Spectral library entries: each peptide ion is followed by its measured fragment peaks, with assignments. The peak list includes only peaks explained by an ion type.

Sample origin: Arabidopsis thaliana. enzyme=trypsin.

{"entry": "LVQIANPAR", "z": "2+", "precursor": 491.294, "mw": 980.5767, "x": [158.09,175.12,185.16,213.16,214.15,228.13,242.15,326.18,341.22,343.21,440.22,454.31,457.25,528.29,641.37,752.40,769.43,868.49], "RelativeIntensity": [2,11,41,14,7,4,2,8,17,28,3,2,21,70,67,17,100,9], "annotation": ["y1-NH3","y1","a2","b2","int QI-CO","int VQ","int QI","y3-NH3","b3","y3","y4-NH3","b4","y4","y5","y6","y7-NH3","y7","y8"]}
Conf.: firm

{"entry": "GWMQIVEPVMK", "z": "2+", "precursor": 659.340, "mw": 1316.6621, "x": [147.11,159.09,169.13,197.13,201.12,216.11,229.12,244.11,260.11,260.14,278.15,328.17,373.19,375.15,463.26,474.28,503.21,529.28,537.79,585.31,603.32,702.39,815.47,926.50,943.53,1074.57], "RelativeIntensity": [9,4,5,8,3,36,3,100,31,5,27,5,9,16,13,88,9,5,4,19,23,74,72,28,36,36], "annotation": ["y1","imm W","int PV-CO","int PV","int VE-CO","a2","int VE","b2","int MQ","y2-H2O","y2","int PVM","int MQI","b3","y8-H2O(2+)","y4","b4","y9-NH3(2+)","y9(2+)","y5-H2O","y5","y6","y7","y8-NH3","y8","y9"]}
Conf.: firm

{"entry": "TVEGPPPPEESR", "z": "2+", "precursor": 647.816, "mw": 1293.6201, "x": [155.08,173.13,175.12,187.07,195.11,201.12,229.12,262.15,266.11,284.12,324.15,330.17,357.67,369.18,387.18,391.19,406.20,454.73,466.22,483.24,502.22,520.23,617.29,697.32,714.34,811.39,908.44,948.44,965.47,1076.50,1094.51], "RelativeIntensity": [6,72,7,2,4,33,4,10,13,2,1,5,14,1,3,5,25,57,2,2,1,2,20,5,76,100,58,5,82,12,66], "annotation": ["int GP","a2","y1","int EG","int PP","b2","int VE","y2","int EGP-H2O","int EGP","int PPE","b3","y6(2+)","b4-H2O","b4","y3","y7(2+)","y8(2+)","b5-H2O","y9(2+)","y4-H2O","y4","y5","y6-NH3","y6","y7","y8","y9-NH3","y9","y10-H2O","y10"]}
Conf.: firm